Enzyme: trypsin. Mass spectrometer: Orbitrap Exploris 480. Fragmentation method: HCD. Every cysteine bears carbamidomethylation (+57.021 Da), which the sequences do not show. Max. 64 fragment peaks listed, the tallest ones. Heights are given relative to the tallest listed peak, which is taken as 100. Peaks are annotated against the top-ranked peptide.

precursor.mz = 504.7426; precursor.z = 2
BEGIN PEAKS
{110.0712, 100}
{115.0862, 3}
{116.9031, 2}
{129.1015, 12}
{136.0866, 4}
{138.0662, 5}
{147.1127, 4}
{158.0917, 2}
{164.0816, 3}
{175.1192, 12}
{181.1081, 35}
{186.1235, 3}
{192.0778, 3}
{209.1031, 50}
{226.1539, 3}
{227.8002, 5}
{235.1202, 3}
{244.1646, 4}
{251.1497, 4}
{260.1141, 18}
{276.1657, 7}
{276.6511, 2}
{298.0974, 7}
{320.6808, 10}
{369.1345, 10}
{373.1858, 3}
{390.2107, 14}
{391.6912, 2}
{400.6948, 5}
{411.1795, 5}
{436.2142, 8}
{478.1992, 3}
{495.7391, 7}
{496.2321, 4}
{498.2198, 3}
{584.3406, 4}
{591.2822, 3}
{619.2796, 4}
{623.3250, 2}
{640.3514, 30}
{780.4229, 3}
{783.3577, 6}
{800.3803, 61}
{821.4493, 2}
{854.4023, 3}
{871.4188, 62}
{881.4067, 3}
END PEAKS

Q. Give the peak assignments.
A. [(175.1192, "y1 +R"), (390.2107, "y3 +SQ"), (640.3514, "y5 +HL"), (320.6808, "y5^2"), (800.3803, "y6 +C"), (400.6948, "y6^2"), (871.4188, "y7 +A"), (436.2142, "y7^2"), (209.1031, "b2 +HA"), (369.1345, "b3 +C"), (619.2796, "b5 +HL"), (158.0917, "y1-NH3"), (373.1858, "y3-NH3"), (623.3250, "y5-NH3"), (783.3577, "y6-NH3"), (391.6912, "y6-H2O^2"), (854.4023, "y7-NH3"), (181.1081, "a2"), (591.2822, "a5"), (495.7391, "precursor-H2O^2"), (496.2321, "precursor-NH3^2"), (251.1497, "HL internal"), (298.0974, "CH internal"), (411.1795, "CHL internal"), (110.0712, "H immonium")]

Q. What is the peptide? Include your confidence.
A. HACHLSQR
Assignment confidence: confident
Next best: none